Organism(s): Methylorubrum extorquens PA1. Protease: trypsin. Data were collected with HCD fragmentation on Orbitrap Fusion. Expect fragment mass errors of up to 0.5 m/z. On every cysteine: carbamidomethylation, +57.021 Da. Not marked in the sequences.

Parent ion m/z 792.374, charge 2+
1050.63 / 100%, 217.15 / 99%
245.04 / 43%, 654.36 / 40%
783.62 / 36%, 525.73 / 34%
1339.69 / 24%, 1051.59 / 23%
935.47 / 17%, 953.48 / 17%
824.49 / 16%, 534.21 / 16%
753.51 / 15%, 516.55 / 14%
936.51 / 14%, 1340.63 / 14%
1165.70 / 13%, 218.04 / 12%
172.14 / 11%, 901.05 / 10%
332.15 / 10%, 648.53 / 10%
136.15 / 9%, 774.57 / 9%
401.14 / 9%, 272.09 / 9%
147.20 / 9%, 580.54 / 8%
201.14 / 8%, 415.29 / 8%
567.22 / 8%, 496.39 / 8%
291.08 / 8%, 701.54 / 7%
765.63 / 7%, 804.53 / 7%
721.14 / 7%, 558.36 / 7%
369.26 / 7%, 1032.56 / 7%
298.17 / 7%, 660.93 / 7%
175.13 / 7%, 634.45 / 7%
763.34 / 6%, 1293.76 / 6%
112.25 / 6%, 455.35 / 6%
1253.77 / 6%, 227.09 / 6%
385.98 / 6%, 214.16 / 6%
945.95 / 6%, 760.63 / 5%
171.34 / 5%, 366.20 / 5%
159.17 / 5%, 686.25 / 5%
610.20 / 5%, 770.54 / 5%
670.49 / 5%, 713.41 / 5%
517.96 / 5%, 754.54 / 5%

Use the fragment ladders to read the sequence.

The neutral mass is 1582.733 Da for the 2+ precursor at m/z 792.374.

y ions, from the C-terminus, starting at water plus a proton (19.018):
y1 175.13: +156.11 = R
y ion 496.39: +321.26 = a stretch that the mass alone does not identify
y ion 567.22: +70.83 = A
y ion 654.36: +87.14 = S
y ion 753.51: +99.15 = V
y ion 824.49: +70.98 = A
y ion 953.48: +128.99 = E
y ion 1050.63: +97.15 = P
y ion 1165.70: +115.07 = D
y ion 1339.69: +173.99 = perhaps S + S
Gap from the last y ion to MH+: 244.05 = a gap that fits D + E, or F + P, or L/I + M, or M(+15.99) + P (order open)

b ladder, read from the N-terminal end, beginning with a proton (1.007):
b2 245.04: +244.03 = a gap that fits D + E, or F + P, or L/I + M, or M(+15.99) + P (order open)
b3 332.15: +87.11 = S
b5 534.21: +202.06 = a gap that fits A + M, or D + S, or T + T (order open)

Joining the ladders at b 332.15 and y 1165.70: 86.90 = S

Combined: <244.03>SSDPEAVSA<321.26>R. These steps give only the mass of each gap.

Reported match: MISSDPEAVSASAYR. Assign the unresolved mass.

MI weighs 244.125, for the gap of 244.03.
SAY weighs 321.132, for the gap of 321.26.
Total: 1582.730 Da calculated, 1582.733 Da from the precursor.

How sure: 99%
Peak annotations:
175.13,y1
496.39,y4
567.22,y5
654.36,y6
753.51,y7
824.49,y8
953.48,y9
1050.63,y10
525.73,y10^2
1165.70,y11
1339.69,y13
670.49,y13^2
245.04,b2
332.15,b3
534.21,b5
935.47,y9-H2O
1032.56,y10-H2O
227.09,b2-H2O
401.14,b4-H2O
217.15,a2
783.62,precursor-H2O^2
136.15,immonium Y
754.54,y7+i
1051.59,y10+i
1340.63,y13+i